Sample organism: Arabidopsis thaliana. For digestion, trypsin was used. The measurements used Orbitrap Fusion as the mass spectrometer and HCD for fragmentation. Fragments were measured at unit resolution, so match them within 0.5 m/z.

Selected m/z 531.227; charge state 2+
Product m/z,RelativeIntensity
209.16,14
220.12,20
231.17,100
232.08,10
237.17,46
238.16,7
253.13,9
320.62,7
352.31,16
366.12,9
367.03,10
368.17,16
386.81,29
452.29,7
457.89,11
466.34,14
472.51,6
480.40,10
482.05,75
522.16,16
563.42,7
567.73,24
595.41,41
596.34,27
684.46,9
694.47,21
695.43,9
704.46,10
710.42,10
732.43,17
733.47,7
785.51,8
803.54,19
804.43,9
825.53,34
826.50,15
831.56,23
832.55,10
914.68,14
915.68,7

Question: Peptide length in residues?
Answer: The peptide has 9 residues.

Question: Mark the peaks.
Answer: 209.16 = a2, 231.17 = y2, 237.17 = b2, 352.31 = b3, 368.17 = y3, 466.34 = b4, 482.05 = y8++, 522.16 = prec-H2O++, 563.42 = b5, 596.34 = y5, 694.47 = b6, 695.43 = b6 iso1, 710.42 = y6, 825.53 = y7, 826.50 = y7 iso1, 831.56 = b7, 832.55 = b7 iso1

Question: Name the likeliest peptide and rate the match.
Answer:
1. VHDNPMHPD - confident, 99%

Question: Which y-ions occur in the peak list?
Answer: y2, y3, y5, y6, y7 and y8.

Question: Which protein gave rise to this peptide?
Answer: Fructokinase-like 1, chloroplastic (FLN1, Q9M394), residues 120 to 128 (shared; other genes: 2).

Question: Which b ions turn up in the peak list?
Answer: b2, b3, b4, b5, b6 and b7.

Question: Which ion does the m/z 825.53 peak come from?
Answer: You are looking at y7 at m/z 825.53, which corresponds to the last 7 residues (DNPMHPD), charge 1+.